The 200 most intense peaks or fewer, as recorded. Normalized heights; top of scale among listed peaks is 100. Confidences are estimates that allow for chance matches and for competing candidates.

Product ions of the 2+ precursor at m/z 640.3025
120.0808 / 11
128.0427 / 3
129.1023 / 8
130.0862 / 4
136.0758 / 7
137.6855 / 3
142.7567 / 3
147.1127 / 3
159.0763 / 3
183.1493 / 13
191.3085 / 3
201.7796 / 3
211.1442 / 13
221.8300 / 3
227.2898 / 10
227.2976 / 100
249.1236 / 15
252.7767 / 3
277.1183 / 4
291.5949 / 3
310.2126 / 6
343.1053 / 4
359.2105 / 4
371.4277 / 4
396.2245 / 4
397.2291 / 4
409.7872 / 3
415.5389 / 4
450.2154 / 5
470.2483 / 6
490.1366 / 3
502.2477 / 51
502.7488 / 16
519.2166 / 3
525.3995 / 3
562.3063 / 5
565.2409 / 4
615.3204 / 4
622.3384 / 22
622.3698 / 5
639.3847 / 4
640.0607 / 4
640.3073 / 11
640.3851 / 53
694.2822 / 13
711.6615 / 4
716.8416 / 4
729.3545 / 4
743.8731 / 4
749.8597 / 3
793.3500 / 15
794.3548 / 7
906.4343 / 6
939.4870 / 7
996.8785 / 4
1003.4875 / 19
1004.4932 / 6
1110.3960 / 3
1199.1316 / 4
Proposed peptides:
#1 FEPLVEDM(ox)QR: 99%
Modified residues: oxidation on M8
Chemical formula: C55H86N14O19S
Monoisotopic mass: 1278.5914 Da
Error: -0.8 ppm
Explained intensity: 38%
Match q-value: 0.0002
Source protein: Apolipoprotein E (APOE, P02649)
Location: 283-292
Species: Homo sapiens
Precursor neutral mass: 1278.590 Da
Residues the ladder does not order: F1-E2, M8-R10
Matched peaks: 120.0808 [imm F], 249.1236 [a2], 277.1183 [b2], 310.2126 [internal-PLV], 450.2154 [y3], 470.2483 [y8-CH4SO(2+)], 502.2477 [y8(2+)], 502.7488 [y8(2+) M+1], 565.2409 [y4], 640.3073 [precursor(2+)], 694.2822 [y5], 729.3545 [y6-CH4SO], 793.3500 [y6], 794.3548 [y6 M+1], 906.4343 [y7], 939.4870 [y8-CH4SO], 1003.4875 [y8], 1004.4932 [y8 M+1]

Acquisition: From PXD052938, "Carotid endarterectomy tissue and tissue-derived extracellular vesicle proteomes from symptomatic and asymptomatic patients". In terms of species, the sample is from Homo sapiens. Cleaved with trypsin. Setup: Orbitrap Exploris 480, HCD.